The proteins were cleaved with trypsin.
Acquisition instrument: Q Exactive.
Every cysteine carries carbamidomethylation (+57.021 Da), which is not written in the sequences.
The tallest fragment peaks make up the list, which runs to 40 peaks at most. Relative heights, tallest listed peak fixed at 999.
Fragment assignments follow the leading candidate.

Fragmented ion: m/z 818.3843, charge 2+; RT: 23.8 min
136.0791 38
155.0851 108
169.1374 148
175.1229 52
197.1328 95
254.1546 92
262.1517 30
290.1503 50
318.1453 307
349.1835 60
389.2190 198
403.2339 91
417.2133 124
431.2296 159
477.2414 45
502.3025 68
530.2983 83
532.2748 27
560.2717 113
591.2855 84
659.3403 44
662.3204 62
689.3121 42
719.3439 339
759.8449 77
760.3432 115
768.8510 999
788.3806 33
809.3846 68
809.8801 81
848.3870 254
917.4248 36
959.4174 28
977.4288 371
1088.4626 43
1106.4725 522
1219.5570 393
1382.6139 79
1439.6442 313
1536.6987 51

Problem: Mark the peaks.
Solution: 155.0851 -> PG internal, 262.1517 -> y2, 318.1453 -> PGY internal, 349.1835 -> y3, 389.2190 -> a4, 417.2133 -> b4, 431.2296 -> PGYL internal, 477.2414 -> y4, 502.3025 -> a5, 530.2983 -> b5, 560.2717 -> PGYLE internal, 591.2855 -> y5, 659.3403 -> b6, 662.3204 -> y6, 689.3121 -> PGYLEE internal, 719.3439 -> y7, 759.8449 -> y14-H2O++, 760.3432 -> y14-NH3++, 768.8510 -> y14++, 788.3806 -> b7, 809.3846 -> precursor-H2O++, 809.8801 -> precursor-NH3++, 848.3870 -> y8, 917.4248 -> b8, 959.4174 -> y9-H2O, 977.4288 -> y9, 1088.4626 -> y10-H2O, 1106.4725 -> y10, 1219.5570 -> y11, 1382.6139 -> y12, 1439.6442 -> y13, 1536.6987 -> y14

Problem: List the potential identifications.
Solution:
- VPGYLEEEGANQSSR (99%)

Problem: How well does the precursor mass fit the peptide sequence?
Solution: Referenced to the computed m/z of 818.3841, the error is +0.3 ppm.

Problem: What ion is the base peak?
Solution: Assignment for m/z 768.8510: y14++, i.e. the last 14 residues (PGYLEEEGANQSSR), charge 2+.